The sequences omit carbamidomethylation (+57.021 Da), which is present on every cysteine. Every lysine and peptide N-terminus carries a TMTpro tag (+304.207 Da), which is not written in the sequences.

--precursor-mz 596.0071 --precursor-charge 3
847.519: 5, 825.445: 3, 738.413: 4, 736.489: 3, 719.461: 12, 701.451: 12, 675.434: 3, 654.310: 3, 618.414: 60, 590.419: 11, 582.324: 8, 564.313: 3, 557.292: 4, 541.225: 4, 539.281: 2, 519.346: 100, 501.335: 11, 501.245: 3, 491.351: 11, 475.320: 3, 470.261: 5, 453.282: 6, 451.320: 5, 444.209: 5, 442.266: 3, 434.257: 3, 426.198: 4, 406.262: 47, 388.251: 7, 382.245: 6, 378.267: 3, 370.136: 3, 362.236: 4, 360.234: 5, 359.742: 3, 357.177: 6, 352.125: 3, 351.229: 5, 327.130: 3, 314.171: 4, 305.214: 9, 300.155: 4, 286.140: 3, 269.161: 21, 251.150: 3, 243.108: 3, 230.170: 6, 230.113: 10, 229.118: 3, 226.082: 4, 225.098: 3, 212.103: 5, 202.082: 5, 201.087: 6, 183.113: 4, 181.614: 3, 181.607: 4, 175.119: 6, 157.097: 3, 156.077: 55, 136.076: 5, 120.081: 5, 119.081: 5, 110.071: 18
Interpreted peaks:
mz,ion
156.077,y1 +H
269.161,y2 +I
382.245,y3 +L
453.282,y4 +A
582.324,y5 +E
738.413,y7 +GV
825.445,y8 +S
406.262,b1 +T
519.346,b2 +L
618.414,b3 +V
719.461,b4 +T
847.519,b5 +Q
251.150,y2-H2O
564.313,y5-H2O
501.335,b2-H2O
701.451,b4-H2O
378.267,a1
491.351,a2
590.419,a3
157.097,internal GV
201.087,internal EA
202.082,internal NS
212.103,internal TQ-H2O
229.118,internal VE
230.113,internal TQ
243.108,internal QN
286.140,internal GVE
300.155,internal VEA
314.171,internal EAL
357.177,internal GVEA
442.266,internal LVTQ
110.071,immonium H
305.214,whole tag
Proposed peptides:
1. TLVTQNSGVEALIH (prob. 0.99)
Modifications: only the fixed ones | Formula: C72[13C]7H133N19[15N]2O25 | Precursor error: +2.1 ppm | Explained intensity: 79% | Backbone bonds with an ion: 12 of 13 | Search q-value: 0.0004 | Source protein: Junction plakoglobin (JUP, P14923) | Organism: Homo sapiens | Neutral mass: 1784.999 Da | Cleavage: one end was not made by the enzyme

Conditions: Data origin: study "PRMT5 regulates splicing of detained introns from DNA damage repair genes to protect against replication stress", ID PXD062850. The analysed material came from Homo sapiens. Sample conditions: material: Merkel cell carcinoma cells. The enzyme used for digestion was trypsin. MS2 spectra: HCD, acquired on Orbitrap Eclipse.